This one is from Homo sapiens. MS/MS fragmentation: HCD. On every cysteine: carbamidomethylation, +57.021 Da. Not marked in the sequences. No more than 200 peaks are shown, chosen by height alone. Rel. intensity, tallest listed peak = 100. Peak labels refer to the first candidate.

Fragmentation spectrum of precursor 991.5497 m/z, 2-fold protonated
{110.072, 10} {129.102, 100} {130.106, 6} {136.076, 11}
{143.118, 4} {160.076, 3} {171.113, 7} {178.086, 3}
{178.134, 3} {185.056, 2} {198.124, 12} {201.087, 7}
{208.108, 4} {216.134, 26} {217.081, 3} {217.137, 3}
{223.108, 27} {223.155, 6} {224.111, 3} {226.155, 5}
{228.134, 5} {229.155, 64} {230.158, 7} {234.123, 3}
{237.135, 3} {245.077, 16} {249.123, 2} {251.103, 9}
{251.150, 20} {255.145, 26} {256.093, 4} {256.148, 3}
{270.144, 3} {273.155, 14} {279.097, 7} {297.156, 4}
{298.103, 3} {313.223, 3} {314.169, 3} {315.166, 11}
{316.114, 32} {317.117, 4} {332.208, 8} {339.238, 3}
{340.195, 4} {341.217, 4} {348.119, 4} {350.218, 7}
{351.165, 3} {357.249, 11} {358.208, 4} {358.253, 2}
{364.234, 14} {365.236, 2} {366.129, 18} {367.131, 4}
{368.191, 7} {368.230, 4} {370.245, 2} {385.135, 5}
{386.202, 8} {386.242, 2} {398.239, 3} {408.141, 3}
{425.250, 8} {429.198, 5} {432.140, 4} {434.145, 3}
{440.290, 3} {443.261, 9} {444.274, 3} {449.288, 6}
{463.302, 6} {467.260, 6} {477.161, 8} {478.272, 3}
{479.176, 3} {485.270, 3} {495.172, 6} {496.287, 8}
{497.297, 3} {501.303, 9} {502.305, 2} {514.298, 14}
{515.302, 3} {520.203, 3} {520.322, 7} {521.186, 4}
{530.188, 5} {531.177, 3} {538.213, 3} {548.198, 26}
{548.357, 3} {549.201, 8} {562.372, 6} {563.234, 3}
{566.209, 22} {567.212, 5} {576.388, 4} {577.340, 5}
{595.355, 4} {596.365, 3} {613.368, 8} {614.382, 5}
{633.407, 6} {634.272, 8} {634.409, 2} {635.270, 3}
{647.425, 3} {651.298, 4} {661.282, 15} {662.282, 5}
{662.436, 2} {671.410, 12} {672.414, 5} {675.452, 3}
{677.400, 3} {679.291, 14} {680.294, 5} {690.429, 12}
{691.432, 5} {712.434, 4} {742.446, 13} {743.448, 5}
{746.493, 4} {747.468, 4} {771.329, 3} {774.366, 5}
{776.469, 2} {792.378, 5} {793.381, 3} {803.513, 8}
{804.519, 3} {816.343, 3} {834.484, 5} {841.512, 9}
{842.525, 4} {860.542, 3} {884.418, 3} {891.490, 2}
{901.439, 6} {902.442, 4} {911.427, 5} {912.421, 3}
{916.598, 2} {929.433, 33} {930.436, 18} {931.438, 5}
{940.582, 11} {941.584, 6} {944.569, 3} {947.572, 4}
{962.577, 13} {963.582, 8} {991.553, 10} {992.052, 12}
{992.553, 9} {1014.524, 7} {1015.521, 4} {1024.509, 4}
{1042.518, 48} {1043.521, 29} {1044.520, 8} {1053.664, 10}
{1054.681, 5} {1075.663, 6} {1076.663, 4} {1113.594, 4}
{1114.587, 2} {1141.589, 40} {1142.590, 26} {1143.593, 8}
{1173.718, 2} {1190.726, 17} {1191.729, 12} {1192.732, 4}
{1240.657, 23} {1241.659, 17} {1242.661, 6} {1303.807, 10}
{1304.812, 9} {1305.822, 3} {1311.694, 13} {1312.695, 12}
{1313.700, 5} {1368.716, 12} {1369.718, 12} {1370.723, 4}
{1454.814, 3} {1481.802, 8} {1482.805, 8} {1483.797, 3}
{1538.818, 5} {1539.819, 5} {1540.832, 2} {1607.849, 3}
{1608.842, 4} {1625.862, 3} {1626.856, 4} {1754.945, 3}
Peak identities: 229.155 [y2], 357.249 [y3], 501.303 [y5], 614.382 [y6], 671.410 [y7], 742.446 [y8], 841.512 [y9], 940.582 [y10], 1053.664 [y11], 1190.726 [y12], 1303.807 [y13], 251.103 [b2], 366.129 [b3], 495.172 [b4], 566.209 [b5], 679.291 [b6], 792.378 [b7], 929.433 [b8], 1042.518 [b9], 1141.589 [b10], 1240.657 [b11], 1311.694 [b12], 1368.716 [b13], 1481.802 [b14], 1538.818 [b15], 1625.862 [b16], 339.238 [y3-H2O], 348.119 [b3-H2O], 477.161 [b4-H2O], 548.198 [b5-H2O], 661.282 [b6-H2O], 774.366 [b7-H2O], 911.427 [b8-H2O], 1024.509 [b9-H2O], 1607.849 [b16-H2O], 223.108 [a2], 538.213 [a5], 651.298 [a6], 901.439 [a8], 1014.524 [a9], 1113.594 [a10], 991.553 [precursor++], 143.118 [internal VA-CO], 171.113 [internal VA], 198.124 [internal SK-H2O], 201.087 [internal EA], 216.134 [internal SK], 217.081 [internal DE-CO], 223.155 [internal LH-CO], 226.155 [internal KP], 228.134 [internal VAG], 245.077 [internal DE], 251.150 [internal LH], 255.145 [internal GSK-H2O], 273.155 [internal GSK], 279.097 [internal YD], 298.103 [internal DEA-H2O], 314.169 [internal EAI], 315.166 [internal GLGS], 316.114 [internal DEA], 341.217 [internal VAGL], 350.218 [internal HLV], 364.234 [internal ILH], 386.242 [internal LGSK], 408.141 [internal YDE], 429.198 [internal DEAI], 449.288 [internal HLVV], 463.302 [internal LHLV], 479.176 [internal YDEA], 110.072 [imm(H)], 136.076 [imm(Y)], 217.137 [internal SK 13C], 224.111 [a2 13C], 230.158 [y2 13C], 256.148 [internal GSK-H2O 13C], 317.117 [internal DEA 13C], 358.253 [y3 13C], 365.236 [internal ILH 13C], 367.131 [b3 13C], 502.305 [y5 13C], 549.201 [b5-H2O 13C], 567.212 [b5 13C], 662.282 [b6-H2O 13C], 672.414 [y7 13C], 680.294 [b6 13C], 743.448 [y8 13C], 793.381 [b7 13C], 902.442 [a8 13C], 930.436 [b8 13C], 931.438 [b8 13C2], 941.584 [y10 13C], 992.052 [precursor++ 13C], 992.553 [precursor++ 13C2], 1015.521 [a9 13C], 1043.521 [b9 13C], 1044.520 [b9 13C2], 1142.590 [b10 13C], 1143.593 [b10 13C2], 1191.729 [y12 13C], 1192.732 [y12 13C2], 1241.659 [b11 13C], 1242.661 [b11 13C2], 1304.812 [y13 13C], 1305.822 [y13 13C2], 1312.695 [b12 13C], 1313.700 [b12 13C2], 1369.718 [b13 13C], 1370.723 [b13 13C2], 1482.805 [b14 13C], 1483.797 [b14 13C2], 1539.819 [b15 13C], 1540.832 [b15 13C2], 1608.842 [b16-H2O 13C], 1626.856 [b16 13C]
Ranking:
  SYDEAILHLVVAGLGSKPL (99%)
Mods: none | Monoisotopic mass: 1981.0884 Da | From protein: Butyrophilin subfamily 2 member A1 (BTN2A1, Q7KYR7) | Location: 132-150 | Species: Homo sapiens